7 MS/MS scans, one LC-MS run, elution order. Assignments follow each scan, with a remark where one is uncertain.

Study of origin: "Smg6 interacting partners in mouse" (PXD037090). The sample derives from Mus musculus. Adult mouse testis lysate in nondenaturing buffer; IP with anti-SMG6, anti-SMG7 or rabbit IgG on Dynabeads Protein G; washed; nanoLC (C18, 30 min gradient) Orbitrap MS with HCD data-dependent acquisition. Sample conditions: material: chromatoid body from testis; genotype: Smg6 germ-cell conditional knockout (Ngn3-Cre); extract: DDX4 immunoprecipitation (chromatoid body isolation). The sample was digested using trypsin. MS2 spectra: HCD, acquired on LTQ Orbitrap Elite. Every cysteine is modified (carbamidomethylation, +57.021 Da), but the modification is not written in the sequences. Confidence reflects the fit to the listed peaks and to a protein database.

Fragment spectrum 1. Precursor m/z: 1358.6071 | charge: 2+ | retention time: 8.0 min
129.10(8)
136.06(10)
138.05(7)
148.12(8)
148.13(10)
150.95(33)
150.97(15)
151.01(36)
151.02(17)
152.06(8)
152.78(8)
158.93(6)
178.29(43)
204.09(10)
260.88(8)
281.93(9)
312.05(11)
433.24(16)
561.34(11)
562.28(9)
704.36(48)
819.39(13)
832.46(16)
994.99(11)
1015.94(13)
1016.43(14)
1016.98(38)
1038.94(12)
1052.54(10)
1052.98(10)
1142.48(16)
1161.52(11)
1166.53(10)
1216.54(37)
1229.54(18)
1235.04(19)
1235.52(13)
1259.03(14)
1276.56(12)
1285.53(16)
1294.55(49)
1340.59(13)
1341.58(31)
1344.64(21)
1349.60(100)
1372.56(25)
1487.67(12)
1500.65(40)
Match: KAQGGQASEEGADRN(deam)GGPGEDAAEGQTK
Probability: 90%
Calculated mass: 2715.1968 Da
Matched intensity: 46%
Order not fixed by the main ion series: Q3-D13, R14-N15, G16-E20, G25-Q26
Explained peaks:
433.24	y4
562.28	y5
704.36	y7
819.39	y8
1216.54	y13
1487.67	y15
1259.03	y26²⁺
1294.55	y27²⁺
1229.54	b13
1500.65	b15
1142.48	b24²⁺
1235.04	b26²⁺
1285.53	b27²⁺
129.10	y1-H2O
1276.56	b27-H2O²⁺
1349.60	prec-H2O²⁺

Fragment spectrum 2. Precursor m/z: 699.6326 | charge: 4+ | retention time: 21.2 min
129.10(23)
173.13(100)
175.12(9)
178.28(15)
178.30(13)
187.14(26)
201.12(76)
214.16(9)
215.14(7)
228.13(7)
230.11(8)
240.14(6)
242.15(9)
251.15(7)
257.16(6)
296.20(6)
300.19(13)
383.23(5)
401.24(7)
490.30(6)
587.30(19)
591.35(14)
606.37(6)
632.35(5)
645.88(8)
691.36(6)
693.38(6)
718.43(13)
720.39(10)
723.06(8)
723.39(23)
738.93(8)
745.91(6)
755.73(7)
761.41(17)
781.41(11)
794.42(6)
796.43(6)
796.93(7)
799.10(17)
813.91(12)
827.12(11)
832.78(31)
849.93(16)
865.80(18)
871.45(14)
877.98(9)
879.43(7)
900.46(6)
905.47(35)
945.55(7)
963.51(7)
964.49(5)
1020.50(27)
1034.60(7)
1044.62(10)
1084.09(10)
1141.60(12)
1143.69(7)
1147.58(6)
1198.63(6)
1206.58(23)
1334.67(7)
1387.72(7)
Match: SLVTLDGGKLIHVQKWN(deam)GQETTLTR
Probability: 99%
Calculated mass: 2794.4977 Da
Matched intensity: 61%
Order not fixed by the main ion series: S1-L2, G7-I11, V13-Q14, G18-Q19, T22-T24
Explained peaks:
175.12	y1
490.30	y4
591.35	y5
720.39	y6
905.47	y8
1020.50	y9
1206.58	y10
1334.67	y11
781.41	y13²⁺
849.93	y14²⁺
1084.09	y19²⁺
723.06	y19³⁺
1141.60	y20²⁺
761.41	y20³⁺
799.10	y21³⁺
832.78	y22³⁺
865.80	y23³⁺
201.12	b2
300.19	b3
401.24	b4
383.23	b4-H2O
173.13	a2
187.14	internal TL-CO
215.14	internal TL
228.13	internal VQ
251.15	internal IH
257.16	internal QK

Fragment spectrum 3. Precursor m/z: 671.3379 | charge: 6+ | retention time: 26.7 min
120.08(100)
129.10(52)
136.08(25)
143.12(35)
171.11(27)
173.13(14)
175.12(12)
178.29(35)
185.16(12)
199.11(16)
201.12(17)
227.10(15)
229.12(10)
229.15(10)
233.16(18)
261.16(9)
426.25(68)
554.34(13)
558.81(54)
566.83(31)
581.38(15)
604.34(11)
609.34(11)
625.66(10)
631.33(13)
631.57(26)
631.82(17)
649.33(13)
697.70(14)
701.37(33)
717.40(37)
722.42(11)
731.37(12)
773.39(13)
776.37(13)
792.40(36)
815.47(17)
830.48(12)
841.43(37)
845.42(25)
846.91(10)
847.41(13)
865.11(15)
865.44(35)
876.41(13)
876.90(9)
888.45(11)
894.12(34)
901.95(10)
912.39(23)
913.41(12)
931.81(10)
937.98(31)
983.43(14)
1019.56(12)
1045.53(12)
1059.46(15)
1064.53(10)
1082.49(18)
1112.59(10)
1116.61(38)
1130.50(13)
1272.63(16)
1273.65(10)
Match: VASILHDDCAFLSAFGDLSKPERYNGDNVIYKPPGR as its M+1 isotope
Probability: 90%
Calculated mass: 4020.9792 Da
Matched intensity: 51%
Order not fixed by the main ion series: V1-A2, S3-A10, D17-L18, S19-K20, P21-V29, P33-G35
Explained peaks:
175.12	y1
426.25	y4
554.34	y5
717.40	y6
830.48	y7
937.98	y16²⁺
625.66	y16³⁺
1045.53	y18²⁺
773.39	y20³⁺
792.40	y21³⁺
841.43	y22³⁺
865.11	y23³⁺
894.12	y24³⁺
931.81	y25³⁺
171.11	b2
1082.49	b10
143.12	a2
173.13	internal SI-CO
199.11	internal PE-CO
201.12	internal SI
227.10	internal PE
229.12	internal DL
233.16	internal FL-CO
261.16	internal FL
120.08	immonium F
136.08	immonium Y
865.44	y23³⁺ iso1

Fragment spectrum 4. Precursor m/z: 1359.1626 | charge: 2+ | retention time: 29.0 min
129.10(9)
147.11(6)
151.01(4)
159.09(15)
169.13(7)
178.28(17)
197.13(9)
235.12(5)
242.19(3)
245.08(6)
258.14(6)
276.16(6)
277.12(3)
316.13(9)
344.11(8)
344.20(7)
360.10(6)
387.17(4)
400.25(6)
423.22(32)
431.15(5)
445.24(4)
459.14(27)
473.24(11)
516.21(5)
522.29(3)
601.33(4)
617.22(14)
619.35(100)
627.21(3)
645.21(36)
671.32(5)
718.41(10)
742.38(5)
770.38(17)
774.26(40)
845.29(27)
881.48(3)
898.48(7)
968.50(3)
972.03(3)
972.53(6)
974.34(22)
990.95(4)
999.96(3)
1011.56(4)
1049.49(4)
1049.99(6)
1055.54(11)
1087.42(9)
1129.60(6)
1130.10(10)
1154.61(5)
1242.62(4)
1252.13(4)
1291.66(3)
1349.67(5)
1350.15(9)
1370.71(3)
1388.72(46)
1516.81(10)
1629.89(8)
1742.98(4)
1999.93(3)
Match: (carb)-GDEDWEAEILKPHVSSYVPVFEK
Probability: 45%
Explained peaks:
147.11	y1
276.16	y2
423.22	y3
522.29	y4
619.35	y5
718.41	y6
881.48	y7
968.50	y8
1055.54	y9
1154.61	y10
1291.66	y11
1388.72	y12
1516.81	y13
1629.89	y14
1742.98	y15
972.03	y17²⁺
1129.60	y19²⁺
1049.99	b18²⁺
129.10	y1-H2O
258.14	y2-H2O
601.33	y5-H2O
1370.71	y12-H2O
1242.62	y21-H2O²⁺
1350.15	prec-H2O²⁺
169.13	internal VP-CO
197.13	internal VP
235.12	internal PH
242.19	internal LK
245.08	internal DE
277.12	internal FE
316.13	internal WE
344.20	internal PVF
360.10	internal DED
387.17	internal WEA
431.15	internal EDW
473.24	internal PVFE
516.21	internal WEAE
671.32	internal PHVSSY
159.09	immonium W
972.53	y17²⁺ iso1
1130.10	y19²⁺ iso1

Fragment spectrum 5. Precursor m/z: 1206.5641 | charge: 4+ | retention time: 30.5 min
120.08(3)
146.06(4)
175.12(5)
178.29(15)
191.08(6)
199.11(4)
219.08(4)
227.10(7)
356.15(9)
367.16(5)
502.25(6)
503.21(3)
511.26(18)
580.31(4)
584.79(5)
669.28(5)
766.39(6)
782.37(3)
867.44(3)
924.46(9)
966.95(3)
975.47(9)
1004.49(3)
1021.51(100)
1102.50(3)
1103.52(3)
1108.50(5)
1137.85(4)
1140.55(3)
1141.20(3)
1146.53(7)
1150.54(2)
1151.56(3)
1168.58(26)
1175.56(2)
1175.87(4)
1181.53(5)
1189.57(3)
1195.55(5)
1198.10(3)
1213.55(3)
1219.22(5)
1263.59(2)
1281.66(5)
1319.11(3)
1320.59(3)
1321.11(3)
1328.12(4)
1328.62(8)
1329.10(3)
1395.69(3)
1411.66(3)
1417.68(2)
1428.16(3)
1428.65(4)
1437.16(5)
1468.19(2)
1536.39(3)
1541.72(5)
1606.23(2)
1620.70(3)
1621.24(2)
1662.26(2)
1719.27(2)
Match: MSPEEFTEIMNQREQFYHKVNFSPPGDTSNLFPGTWYLER as its M+1 isotope
Probability: 55%
Also possible: MSPEEFTEIMNQREQFYHKVN(deam)FSPPGDTSNLFPGTWYLER (15%); MSPEEFTEIMN(deam)QREQFYHKVNFSPPGDTSNLFPGTWYLER (5%)
Explained peaks (top candidate):
175.12	y1
580.31	y4
766.39	y5
867.44	y6
924.46	y7
1021.51	y8
511.26	y8²⁺
1168.58	y9
584.79	y9²⁺
1281.66	y10
1395.69	y11
975.47	y17²⁺
219.08	b2
1213.55	b19²⁺
1437.16	b23²⁺
1004.49	y8-NH3
502.25	y8-H2O²⁺
1151.56	y9-NH3
966.95	y17-NH3²⁺
1140.55	y20-H2O²⁺
1428.16	b23-H2O²⁺
1428.65	b23-NH3²⁺
191.08	a2
199.11	internal PE-CO
227.10	internal PE
356.15	internal PEE
367.16	internal PPGD
503.21	internal PEEF
120.08	immonium F

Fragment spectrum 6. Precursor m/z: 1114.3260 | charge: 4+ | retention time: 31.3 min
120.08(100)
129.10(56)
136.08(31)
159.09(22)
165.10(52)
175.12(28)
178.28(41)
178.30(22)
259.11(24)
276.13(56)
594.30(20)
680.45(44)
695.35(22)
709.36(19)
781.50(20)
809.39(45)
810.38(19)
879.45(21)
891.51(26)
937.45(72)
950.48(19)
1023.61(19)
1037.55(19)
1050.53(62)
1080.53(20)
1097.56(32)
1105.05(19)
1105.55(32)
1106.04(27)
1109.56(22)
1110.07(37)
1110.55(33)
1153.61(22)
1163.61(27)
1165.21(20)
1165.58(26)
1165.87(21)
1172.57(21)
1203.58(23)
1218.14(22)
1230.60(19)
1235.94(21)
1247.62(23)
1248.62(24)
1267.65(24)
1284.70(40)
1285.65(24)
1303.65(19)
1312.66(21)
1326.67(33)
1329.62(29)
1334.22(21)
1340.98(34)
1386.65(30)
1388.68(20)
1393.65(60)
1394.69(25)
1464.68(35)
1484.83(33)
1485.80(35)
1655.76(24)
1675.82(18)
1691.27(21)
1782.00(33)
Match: ALENTAIKADNIEVFAQGHGIIQVDKAYDYLIQNTSFANR as its M+3 isotope
Probability: 75%
Explained peaks:
175.12	y1
594.30	y5
695.35	y6
809.39	y7
937.45	y8
1050.53	y9
1163.61	y10
1326.67	y11
1675.82	y14
1153.61	b22²⁺
1303.65	y23-NH3²⁺
120.08	immonium F
136.08	immonium Y

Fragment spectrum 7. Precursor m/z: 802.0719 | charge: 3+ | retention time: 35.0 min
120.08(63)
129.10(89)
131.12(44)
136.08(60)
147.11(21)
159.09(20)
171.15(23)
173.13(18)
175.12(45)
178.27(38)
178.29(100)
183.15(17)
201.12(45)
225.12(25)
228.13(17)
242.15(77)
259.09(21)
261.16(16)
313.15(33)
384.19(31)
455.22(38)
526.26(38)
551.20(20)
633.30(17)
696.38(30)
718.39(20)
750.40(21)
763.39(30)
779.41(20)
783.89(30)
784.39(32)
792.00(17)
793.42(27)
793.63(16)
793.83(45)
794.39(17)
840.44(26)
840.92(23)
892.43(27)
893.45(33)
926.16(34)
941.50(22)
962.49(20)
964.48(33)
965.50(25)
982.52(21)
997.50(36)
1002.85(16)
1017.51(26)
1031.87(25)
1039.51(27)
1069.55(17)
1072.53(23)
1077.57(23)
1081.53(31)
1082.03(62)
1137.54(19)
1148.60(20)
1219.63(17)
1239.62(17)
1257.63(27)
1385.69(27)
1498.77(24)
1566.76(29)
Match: LQEYEEIIQSTEEFEKFLK as its M+1 isotope
Probability: 90%
Calculated mass: 2402.1893 Da
Matched intensity: 29%
Order not fixed by the main ion series: L1-Q2, E3-I7, S10-T11, E12-L18
Explained peaks:
147.11	y1
1069.55	y8
1257.63	y10
1385.69	y11
1498.77	y12
1081.53	y17²⁺
242.15	b2
129.10	y1-H2O
1239.62	y10-H2O
225.12	b2-NH3
551.20	internal EYEE
120.08	immonium F
136.08	immonium Y
1082.03	y17²⁺ iso1